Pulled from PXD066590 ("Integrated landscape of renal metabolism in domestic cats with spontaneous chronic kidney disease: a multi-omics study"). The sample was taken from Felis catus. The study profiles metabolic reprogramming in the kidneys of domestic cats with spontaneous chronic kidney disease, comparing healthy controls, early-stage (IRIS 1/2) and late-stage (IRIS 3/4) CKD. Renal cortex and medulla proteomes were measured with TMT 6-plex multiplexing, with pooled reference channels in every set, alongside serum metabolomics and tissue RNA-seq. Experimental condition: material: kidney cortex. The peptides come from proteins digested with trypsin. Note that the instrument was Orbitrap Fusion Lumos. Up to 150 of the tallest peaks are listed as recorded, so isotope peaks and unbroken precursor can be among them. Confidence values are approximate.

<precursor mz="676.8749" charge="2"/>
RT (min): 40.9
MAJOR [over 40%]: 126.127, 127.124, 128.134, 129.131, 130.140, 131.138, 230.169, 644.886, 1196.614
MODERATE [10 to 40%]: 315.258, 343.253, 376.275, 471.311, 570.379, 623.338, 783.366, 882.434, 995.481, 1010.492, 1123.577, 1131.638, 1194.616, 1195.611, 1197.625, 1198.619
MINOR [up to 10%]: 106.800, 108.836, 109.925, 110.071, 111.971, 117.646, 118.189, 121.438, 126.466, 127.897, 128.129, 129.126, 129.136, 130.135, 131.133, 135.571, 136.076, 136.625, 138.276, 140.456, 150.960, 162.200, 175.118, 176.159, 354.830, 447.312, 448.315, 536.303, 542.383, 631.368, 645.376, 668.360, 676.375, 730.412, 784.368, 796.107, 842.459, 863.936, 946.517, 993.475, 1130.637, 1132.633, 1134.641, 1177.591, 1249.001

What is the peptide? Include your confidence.
[TMT6plex]-IQVC[Carbamidomethyl]SC[Carbamidomethyl]K[TMT6plex]
How sure: 0.99
Other contenders: none found

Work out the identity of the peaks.
  376.275 y1
  536.303 y2
  623.338 y3
  783.366 y4
  882.434 y5
  1010.492 y6
  343.253 b1
  471.311 b2
  570.379 b3
  730.412 b4
  993.475 y6-NH3
  315.258 a1
  542.383 a3
  668.360 parent-NH3++
  230.169 tag ion
  126.127 tag reporter
  127.124 tag reporter
  128.129 tag reporter
  128.134 tag reporter
  129.126 tag reporter
  129.131 tag reporter
  129.136 tag reporter
  130.135 tag reporter
  130.140 tag reporter
  131.133 tag reporter
  131.138 tag reporter
  784.368 y4 iso1

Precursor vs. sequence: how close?
The mass error is -0.4 ppm, as the calculated m/z is 676.8752.

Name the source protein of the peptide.
Cadherin-13 (CDH13, A0ABI7WFR5), residues 681 to 687.

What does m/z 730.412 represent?
The identity of the m/z 730.412 peak is b4: the first 4 residues (IQVC), charge 1+.